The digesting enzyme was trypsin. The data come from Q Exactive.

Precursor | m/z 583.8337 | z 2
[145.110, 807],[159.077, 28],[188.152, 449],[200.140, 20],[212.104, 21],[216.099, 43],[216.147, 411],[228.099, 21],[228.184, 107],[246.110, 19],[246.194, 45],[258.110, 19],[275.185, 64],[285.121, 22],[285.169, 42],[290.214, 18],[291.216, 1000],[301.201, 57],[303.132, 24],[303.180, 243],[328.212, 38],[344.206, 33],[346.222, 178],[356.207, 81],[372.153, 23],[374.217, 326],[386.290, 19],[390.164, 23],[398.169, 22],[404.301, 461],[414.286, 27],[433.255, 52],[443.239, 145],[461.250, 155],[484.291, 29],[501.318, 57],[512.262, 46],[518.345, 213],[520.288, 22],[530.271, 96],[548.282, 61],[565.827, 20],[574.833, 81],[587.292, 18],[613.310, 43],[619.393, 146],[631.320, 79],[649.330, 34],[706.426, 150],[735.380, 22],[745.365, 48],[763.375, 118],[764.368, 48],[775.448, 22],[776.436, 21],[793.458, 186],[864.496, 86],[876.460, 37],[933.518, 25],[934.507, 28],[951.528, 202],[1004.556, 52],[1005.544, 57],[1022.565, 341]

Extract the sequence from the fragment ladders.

Converting the precursor at m/z 583.8337 (2+) to neutral mass gives 1165.653 Da.

y series | from C-terminus | start H2O + H+ (19.018):
y1 291.216: +272.198 = K(+144.10)
y2 404.301: +113.085 = L/I
y3 518.345: +114.044 = N
y4 619.393: +101.048 = T
y5 706.426: +87.033 = S
y6 793.458: +87.032 = S
y7 864.496: +71.038 = A
y8 951.528: +87.032 = S
Interval from the last y ion to the full peptide (MH+): 215.13 = A with the terminal +144.10

Take a proton (1.007) as the start and read the b series from the N-terminus:
b1 216.147: +215.140 = A with the terminal +144.10
b2 303.180: +87.033 = S
b3 374.217: +71.037 = A
b4 461.250: +87.033 = S
b5 548.282: +87.032 = S
b6 649.330: +101.048 = T
b7 763.375: +114.045 = N
b8 876.460: +113.085 = L/I
MH+ - H2O - last b ion: 272.19 = K(+144.10)

The matched peptide reads [+144.1021]-ASASSTNLK[+144.1021] and has a calculated mass of 1165.655 Da. The ladders do not distinguish L from I.

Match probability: 0.99
Ion assignments: whole tag = 145.110; int(SA) = 159.077; a1 = 188.152; int(TN) = 216.099; b1 = 216.147; int(SAS-H2O) = 228.099; int(SAS) = 246.110; a2 = 275.185; int(STN-H2O) = 285.121; b2-H2O = 285.169; y1 = 291.216; int(STN) = 303.132; b2 = 303.180; a3 = 346.222; b3-H2O = 356.207; b3 = 374.217; y2-H2O = 386.290; int(SSTN) = 390.164; y2 = 404.301; a4 = 433.255; b4-H2O = 443.239; b4 = 461.250; y3-NH3 = 501.318; y3 = 518.345; a5 = 520.288; b5-H2O = 530.271; b5 = 548.282; precursor-H2O++ = 574.833; y4 = 619.393; b6-H2O = 631.320; b6 = 649.330; y5 = 706.426; a7 = 735.380; b7-H2O = 745.365; b7 = 763.375; y6-H2O = 775.448; y6-NH3 = 776.436; y6 = 793.458; y7 = 864.496; b8 = 876.460; y8-H2O = 933.518; y8-NH3 = 934.507; y8 = 951.528